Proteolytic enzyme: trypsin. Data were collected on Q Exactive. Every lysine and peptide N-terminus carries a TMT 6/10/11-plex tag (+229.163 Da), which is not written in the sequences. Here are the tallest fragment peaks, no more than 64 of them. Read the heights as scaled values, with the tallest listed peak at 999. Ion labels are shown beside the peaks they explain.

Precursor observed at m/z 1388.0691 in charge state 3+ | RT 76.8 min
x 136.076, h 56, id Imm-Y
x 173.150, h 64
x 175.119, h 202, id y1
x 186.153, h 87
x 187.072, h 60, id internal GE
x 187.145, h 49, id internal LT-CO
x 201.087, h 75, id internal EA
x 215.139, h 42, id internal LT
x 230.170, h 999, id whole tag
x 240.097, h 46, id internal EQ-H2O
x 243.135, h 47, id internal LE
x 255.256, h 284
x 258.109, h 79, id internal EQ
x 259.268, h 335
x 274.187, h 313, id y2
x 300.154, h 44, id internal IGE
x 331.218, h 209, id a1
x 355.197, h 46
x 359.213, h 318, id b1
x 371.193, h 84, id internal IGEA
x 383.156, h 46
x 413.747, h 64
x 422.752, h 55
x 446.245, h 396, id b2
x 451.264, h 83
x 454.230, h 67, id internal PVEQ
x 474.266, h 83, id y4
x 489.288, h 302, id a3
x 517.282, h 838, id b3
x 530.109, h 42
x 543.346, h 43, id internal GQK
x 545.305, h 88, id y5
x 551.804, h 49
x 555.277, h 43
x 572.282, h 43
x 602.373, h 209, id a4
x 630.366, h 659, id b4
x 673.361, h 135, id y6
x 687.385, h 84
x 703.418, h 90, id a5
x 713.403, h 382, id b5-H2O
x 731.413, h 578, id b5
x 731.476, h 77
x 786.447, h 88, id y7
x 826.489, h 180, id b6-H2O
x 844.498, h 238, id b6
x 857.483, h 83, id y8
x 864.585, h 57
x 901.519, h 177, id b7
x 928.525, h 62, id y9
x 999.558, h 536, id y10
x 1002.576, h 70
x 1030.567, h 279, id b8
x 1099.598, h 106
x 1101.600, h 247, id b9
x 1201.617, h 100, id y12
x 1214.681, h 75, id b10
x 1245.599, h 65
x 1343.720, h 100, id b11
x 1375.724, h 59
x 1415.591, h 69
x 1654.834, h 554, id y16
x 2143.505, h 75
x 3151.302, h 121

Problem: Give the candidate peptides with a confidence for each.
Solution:
- ESALTIGEALEATSYTVGQKPVEQSDAAAIQAAEVR	very high

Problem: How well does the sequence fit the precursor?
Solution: theoretical_mz=1388.0688; error=+0.2 ppm.

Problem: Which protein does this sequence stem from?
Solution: SMP domain-containing protein (KIW84_065611, A0A9D4WDI4, Pisum sativum), residues 128 to 163.

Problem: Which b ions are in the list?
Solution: b1, b2, b3, b4, b5, b6, b7, b8, b9, b10 and b11.

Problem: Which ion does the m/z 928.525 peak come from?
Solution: The peak at m/z 928.525 comes from y9, that is, the last 9 residues (AAIQAAEVR), charge 1+.